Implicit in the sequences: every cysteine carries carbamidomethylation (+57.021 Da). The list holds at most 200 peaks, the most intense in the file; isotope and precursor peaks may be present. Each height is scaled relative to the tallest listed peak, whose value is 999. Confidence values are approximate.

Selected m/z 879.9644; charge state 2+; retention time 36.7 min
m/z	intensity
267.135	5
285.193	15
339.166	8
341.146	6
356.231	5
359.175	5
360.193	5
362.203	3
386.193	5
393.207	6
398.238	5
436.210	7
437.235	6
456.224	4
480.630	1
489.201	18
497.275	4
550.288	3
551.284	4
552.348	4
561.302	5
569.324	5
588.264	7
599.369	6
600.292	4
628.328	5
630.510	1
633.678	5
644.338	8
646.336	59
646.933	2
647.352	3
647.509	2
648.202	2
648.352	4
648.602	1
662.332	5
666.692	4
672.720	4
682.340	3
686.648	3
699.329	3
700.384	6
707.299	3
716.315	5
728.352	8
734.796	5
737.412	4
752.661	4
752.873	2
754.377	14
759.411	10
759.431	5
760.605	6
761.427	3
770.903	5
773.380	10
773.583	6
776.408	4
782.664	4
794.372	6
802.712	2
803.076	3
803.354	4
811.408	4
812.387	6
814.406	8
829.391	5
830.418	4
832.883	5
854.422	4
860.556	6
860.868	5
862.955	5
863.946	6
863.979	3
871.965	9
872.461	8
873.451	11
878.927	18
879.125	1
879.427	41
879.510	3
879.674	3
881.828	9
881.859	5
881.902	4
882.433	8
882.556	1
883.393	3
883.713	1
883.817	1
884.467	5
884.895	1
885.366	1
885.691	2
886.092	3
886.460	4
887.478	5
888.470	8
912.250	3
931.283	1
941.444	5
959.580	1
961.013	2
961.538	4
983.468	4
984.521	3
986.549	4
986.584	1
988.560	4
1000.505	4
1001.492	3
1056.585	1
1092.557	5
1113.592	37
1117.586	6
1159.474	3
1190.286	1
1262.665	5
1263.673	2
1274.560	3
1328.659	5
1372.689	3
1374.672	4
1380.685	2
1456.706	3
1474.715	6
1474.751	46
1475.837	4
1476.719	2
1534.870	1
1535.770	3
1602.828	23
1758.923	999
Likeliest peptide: GVKPDFEVQIPLSDSK
Conf.: 90%
Modified residues: none | Monoisotopic mass: 1757.9200 Da | Share of listed intensity explained: 70% | Protein match: Flagellar hook protein FlgE (flgE, P35806) | Position in protein: 326-341 | Species: Caulobacter vibrioides | Order taken from the database: G1-V2, P4-D5, P11-L12, S13-K16
Interpreted peaks: 436.21 y4, 646.34 y6, 759.43 y7, 887.48 y8, 986.55 y9, 1262.67 y11, 1474.75 y13, 1602.83 y14, 285.19 b3, 497.28 b5, 644.34 b6, 773.38 b7, 1000.51 b9, 1113.59 b10, 628.33 y6-H2O, 1456.71 y13-H2O, 854.42 b8-H2O, 983.47 b9-NH3, 754.38 b14-H2O++, 1758.92 prec, 1263.67 y11 isotope

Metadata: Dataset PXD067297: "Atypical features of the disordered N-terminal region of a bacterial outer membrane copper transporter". Derived from Caulobacter vibrioides NA1000. Recorded for this sample: strain: NA1000; medium: PYE. Proteins were digested with trypsin. The instrument used was timsTOF Pro.